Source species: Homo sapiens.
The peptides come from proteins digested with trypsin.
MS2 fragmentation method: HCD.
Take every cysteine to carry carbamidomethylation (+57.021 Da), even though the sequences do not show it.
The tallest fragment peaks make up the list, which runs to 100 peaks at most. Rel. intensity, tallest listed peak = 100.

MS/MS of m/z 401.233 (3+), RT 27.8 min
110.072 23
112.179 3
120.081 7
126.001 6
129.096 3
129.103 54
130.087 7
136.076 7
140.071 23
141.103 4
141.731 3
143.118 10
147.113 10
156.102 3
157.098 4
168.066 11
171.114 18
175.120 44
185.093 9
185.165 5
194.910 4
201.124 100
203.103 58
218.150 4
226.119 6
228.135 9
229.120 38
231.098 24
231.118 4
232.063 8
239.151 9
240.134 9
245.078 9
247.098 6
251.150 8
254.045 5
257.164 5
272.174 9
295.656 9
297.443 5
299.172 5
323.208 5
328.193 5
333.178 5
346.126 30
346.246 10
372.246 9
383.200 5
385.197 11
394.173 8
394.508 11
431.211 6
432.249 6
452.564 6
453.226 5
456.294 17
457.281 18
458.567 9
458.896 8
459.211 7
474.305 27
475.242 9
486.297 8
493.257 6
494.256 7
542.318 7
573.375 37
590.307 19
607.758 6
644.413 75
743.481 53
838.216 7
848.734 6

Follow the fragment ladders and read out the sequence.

Precursor neutral mass is 1200.677 Da (m/z 401.233, charge state 3+).

y ions in order from the C-terminus, measured from water plus a proton (19.018):
y1 147.113: +128.095 = K
y2 218.150: +71.037 = A
y3 346.246: +128.096 = K
y4 474.305: +128.059 = Q
y5 573.375: +99.070 = V
y6 644.413: +71.038 = A
y7 743.481: +99.068 = V
Delta (MH+ - last y): 458.20 = residues not identified by this step

b series, reading in from the N-terminus, initial value a proton (1.007):
b2 231.098: +230.091 = perhaps E + T, or M + V (order unknown)
b3 346.126: +115.028 = D
b4 459.211: +113.085 = L/I

These steps get as far as [230.091]DLVAVQKAK, leaving the gaps open. L is written for L/I.

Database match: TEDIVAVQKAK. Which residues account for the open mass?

TE weighs 230.090, for the gap of 230.091.
Calculated mass 1200.671 Da; observed 1200.677 Da.

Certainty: 0.99
Ions assigned: {"y(1)-H2O": 129.103, "y(1)-NH3": 130.087, "VA-CO internal": 143.118, "y(1)": 147.113, "VA internal": 171.114, "y(2)-NH3": 201.124, "a(2)": 203.103, "y(2)": 218.150, "VQ internal": 228.135, "DI internal": 229.120, "b(2)": 231.098, "ED internal": 245.078, "QK internal": 257.164, "AVQ internal": 299.172, "b(3)": 346.126, "y(3)": 346.246, "y(7)++": 372.246, "y(4)-H2O": 456.294, "y(4)-NH3": 457.281, "b(4)": 459.211, "y(4)": 474.305, "y(9)++": 486.297, "y(5)": 573.375, "y(6)": 644.413, "y(7)": 743.481}